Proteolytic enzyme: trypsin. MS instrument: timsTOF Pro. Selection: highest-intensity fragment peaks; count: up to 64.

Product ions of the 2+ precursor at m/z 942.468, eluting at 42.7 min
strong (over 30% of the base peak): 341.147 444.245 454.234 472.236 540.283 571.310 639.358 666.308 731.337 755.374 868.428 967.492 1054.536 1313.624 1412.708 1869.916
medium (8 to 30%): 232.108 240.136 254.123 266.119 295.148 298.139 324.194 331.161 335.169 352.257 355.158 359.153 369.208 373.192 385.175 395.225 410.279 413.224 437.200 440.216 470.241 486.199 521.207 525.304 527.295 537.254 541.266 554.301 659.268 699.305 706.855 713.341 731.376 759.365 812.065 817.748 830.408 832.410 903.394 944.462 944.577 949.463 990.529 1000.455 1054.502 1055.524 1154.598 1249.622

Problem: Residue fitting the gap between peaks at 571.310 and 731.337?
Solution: They sit 160.027 apart, and that matches cysteine (C) with carbamidomethylation (residue mass 160.031).

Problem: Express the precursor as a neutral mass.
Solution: (m/z − 1.00728) × 2 = 1882.921 Da.

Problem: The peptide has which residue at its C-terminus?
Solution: Lysine, symbol K.

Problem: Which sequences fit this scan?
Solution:
- GVDSIVC(+57.02)VSVNDVFVM(+15.99)K (prob. 99%)

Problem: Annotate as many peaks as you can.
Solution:
- a4, 331.161
- b4-H2O, 341.147
- b4, 359.153
- internal IVC(+57.02), 373.192
- a5, 444.245
- b5-H2O, 454.234
- b5, 472.236
- y4, 540.283
- b6, 571.310
- y5, 639.358
- y12(2+), 706.855
- b7-H2O, 713.341
- b7, 731.337
- b8, 830.408
- y7, 868.428
- y8-H2O, 949.463
- y8, 967.492
- y9-CH4SO, 990.529
- y9, 1054.536
- y11-CH4SO, 1249.622
- y11, 1313.624
- y12, 1412.708

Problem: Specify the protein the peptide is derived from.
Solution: Glutathione-dependent peroxiredoxin (CCNA_03505, A0A0H3CD91), residues 68 to 84.

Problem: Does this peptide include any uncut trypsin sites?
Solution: Count: 0.